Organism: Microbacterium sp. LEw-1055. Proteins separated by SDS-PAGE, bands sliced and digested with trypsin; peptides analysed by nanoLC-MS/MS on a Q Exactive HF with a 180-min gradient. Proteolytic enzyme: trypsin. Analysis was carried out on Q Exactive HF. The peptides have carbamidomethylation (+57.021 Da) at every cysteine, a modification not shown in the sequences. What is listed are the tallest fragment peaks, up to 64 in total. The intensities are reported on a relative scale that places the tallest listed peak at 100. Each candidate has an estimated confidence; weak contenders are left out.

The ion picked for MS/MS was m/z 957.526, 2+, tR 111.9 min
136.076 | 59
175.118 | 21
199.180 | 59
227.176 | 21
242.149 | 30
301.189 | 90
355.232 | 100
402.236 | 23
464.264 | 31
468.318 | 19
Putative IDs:
1) IIQLIDLTTLEGSDTPGK (confidence 0.90)
Chemical formula: C84H144N20O30
Theoretical neutral mass: 1913.0357 Da
Intensity explained: 75%
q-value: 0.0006
Measured neutral mass: 1913.037 Da
Matched peaks:
301.19 y3+
402.24 y4+
227.18 b2+
355.23 b3+
468.32 b4+
199.18 a2+
242.15 int. IQ